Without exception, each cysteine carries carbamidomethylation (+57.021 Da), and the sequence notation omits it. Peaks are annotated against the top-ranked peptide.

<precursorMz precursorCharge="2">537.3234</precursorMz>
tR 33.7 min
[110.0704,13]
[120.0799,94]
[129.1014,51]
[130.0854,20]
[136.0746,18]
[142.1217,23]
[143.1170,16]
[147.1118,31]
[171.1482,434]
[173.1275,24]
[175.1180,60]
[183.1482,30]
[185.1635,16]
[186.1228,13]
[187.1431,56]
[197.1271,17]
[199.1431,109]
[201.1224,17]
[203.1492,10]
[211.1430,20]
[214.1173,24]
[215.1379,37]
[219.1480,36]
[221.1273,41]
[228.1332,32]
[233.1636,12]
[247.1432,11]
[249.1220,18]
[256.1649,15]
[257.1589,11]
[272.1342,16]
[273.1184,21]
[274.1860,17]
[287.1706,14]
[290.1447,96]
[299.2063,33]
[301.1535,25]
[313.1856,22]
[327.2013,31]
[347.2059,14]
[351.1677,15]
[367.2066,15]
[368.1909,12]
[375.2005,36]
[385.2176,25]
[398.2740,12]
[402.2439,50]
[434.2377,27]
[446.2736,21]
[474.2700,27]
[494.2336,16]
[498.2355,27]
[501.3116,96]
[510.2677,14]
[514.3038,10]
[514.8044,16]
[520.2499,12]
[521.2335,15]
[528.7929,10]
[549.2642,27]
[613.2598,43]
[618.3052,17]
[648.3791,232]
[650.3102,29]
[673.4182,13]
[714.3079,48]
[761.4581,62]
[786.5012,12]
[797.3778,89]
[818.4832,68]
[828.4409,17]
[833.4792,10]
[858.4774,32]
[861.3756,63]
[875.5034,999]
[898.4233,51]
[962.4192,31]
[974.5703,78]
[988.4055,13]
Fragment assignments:
203.1492	y1 +R(me2)
274.1860	y2 +A
402.2439	y3 +Q
501.3116	y4 +V
648.3791	y5 +F
761.4581	y6 +L
818.4832	y7 +G
875.5034	y8 +G
974.5703	y9 +V
199.1431	b2 +VV
256.1649	b3 +G
313.1856	b4 +G
186.1228	y1-NH3
257.1589	y2-NH3
385.2176	y3-NH3
858.4774	y8-NH3
171.1482	a2
214.1173	int(VGG)
219.1480	int(FV-CO)
228.1332	int(VQ)
247.1432	int(FV)
327.2013	int(VGGL)
375.2005	int(FVQ)
120.0799	immonium F
Top hit: VVGGLFVQAR(me2)
Conf.: 90%
Explained intensity: 64%
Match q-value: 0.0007
Source protein: Outer membrane protein beta-barrel domain-containing protein (Fjoh_0127, A5FNR2)
Location: 150-159
Taxon: Flavobacterium johnsoniae

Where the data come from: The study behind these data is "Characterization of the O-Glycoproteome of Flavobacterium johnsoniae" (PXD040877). In terms of species, the sample is from Flavobacterium johnsoniae UW101. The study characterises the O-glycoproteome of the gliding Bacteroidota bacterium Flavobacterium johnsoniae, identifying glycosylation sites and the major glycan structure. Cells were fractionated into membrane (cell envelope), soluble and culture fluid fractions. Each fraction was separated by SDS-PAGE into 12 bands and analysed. Sample details: strain: UW101; material: soluble fraction; extract: SDS-PAGE gel bands, trypsin digest. Proteins were digested with trypsin. The instrument used was Orbitrap Fusion Lumos.